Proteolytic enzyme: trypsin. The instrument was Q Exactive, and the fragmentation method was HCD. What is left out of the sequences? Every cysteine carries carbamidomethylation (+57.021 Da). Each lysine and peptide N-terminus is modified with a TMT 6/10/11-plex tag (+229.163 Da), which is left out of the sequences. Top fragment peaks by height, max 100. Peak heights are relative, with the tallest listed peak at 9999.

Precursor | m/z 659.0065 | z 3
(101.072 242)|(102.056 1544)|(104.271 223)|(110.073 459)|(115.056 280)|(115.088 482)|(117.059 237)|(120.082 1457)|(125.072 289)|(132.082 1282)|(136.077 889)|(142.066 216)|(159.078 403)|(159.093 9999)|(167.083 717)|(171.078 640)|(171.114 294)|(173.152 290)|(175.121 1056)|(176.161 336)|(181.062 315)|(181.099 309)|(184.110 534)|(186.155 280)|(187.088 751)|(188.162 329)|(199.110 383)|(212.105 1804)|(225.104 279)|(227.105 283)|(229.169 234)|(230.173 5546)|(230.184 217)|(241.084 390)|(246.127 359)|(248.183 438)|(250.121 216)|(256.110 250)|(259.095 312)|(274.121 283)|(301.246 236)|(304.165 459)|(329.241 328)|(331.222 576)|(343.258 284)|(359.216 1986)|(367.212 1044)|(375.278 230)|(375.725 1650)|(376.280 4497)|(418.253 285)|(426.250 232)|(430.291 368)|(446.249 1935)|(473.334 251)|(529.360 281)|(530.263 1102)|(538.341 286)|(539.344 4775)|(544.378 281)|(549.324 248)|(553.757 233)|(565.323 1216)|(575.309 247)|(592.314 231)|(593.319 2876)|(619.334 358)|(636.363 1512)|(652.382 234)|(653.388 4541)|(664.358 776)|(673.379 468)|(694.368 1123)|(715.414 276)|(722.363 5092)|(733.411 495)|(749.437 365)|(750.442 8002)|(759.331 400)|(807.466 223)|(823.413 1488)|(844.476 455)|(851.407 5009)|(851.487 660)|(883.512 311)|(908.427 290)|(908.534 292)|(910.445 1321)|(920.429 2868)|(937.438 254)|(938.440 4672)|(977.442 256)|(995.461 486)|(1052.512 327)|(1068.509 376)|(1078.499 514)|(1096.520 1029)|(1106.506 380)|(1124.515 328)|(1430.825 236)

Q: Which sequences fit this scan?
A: ESFEESWTPNYK
How sure: confident

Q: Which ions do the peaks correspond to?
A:
376.280 y(1)
539.344 y(2)
653.388 y(3)
750.442 y(4)
375.725 y(4)++
851.487 y(5)
426.250 y(5)++
359.216 b(1)
446.249 b(2)
593.319 b(3)
722.363 b(4)
851.407 b(5)
938.440 b(6)
1124.515 b(7)
636.363 y(3)-NH3
733.411 y(4)-NH3
367.212 y(4)-NH3++
575.309 b(3)-H2O
920.429 b(6)-H2O
1106.506 b(7)-H2O
331.222 a(1)
418.253 a(2)
565.323 a(3)
694.368 a(4)
823.413 a(5)
910.445 a(6)
1096.520 a(7)
171.114 int(TP-CO)
181.099 int(TP-H2O)
184.110 int(PN-CO)
199.110 int(TP)
212.105 int(PN)
241.084 int(EE-H2O)
246.127 int(SW-CO)
256.110 int(SW-H2O)
259.095 int(EE)
274.121 int(SW)
102.056 imm(E)
120.082 imm(F)
136.077 imm(Y)
159.093 imm(W)
230.173 whole tag

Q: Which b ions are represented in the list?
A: b1, b2, b3, b4, b5, b6 and b7.

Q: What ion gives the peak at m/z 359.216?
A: The m/z 359.216 peak is b(1), meaning the first residue (E), charge 1+.

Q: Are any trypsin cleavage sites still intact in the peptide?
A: Count: 0.

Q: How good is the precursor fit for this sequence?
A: The calculated m/z comes out at 658.9998, for an error of +10.1 ppm.